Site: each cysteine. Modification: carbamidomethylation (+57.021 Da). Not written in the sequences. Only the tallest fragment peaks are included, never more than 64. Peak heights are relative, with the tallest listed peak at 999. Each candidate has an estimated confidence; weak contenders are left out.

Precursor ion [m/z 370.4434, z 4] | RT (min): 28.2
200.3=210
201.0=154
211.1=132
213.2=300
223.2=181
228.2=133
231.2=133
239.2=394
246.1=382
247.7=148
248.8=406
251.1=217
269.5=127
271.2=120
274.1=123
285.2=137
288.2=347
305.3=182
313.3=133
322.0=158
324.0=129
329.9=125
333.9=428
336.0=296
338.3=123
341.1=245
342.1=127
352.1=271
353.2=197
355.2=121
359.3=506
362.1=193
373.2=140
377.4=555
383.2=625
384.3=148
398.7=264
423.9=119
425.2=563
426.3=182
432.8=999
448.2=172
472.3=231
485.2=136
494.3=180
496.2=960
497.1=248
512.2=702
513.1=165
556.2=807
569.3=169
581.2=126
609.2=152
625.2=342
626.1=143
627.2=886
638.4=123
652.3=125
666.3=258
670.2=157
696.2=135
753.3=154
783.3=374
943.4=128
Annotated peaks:
| m/z | ion |
|---|---|
| 246.1 | y2 +AR |
| 383.2 | y3 +H |
| 512.2 | y4 +E |
| 625.2 | y5 +L |
| 313.3 | y5++ |
| 943.4 | y8 +CSA |
| 472.3 | y8++ |
| 696.2 | b6 or y6 |
| 783.3 | y7 or b7 |
| 384.3 | y3 iso1 |
| 513.1 | y4 iso1 |
| 626.1 | y5 iso1 |
Candidate: ALTHLCSALEHAR, 99%
Modified residues: only the fixed ones | Elemental formula: C62H103N21O19S | Calculated mass: 1477.7460 Da | Matched intensity: 20% | Backbone bonds with an ion: 5 of 12 | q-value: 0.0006 | Species: Bacillus subtilis | Observed mass: 1477.744 Da

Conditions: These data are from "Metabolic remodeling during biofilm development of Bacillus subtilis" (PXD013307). organism=Bacillus subtilis subsp. subtilis NCIB 3610 = ATCC 6051 = DSM 10. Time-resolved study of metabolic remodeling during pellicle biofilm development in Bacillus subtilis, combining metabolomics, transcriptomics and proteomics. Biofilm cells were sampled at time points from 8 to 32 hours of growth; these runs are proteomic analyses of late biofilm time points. Recorded for this sample: strain: NCIB 3610; material: pellicle biofilm cells; time: 32 h. The sample was digested using trypsin. Fragmentation = HCD. MS2 resolution: low (0.5 m/z tolerance).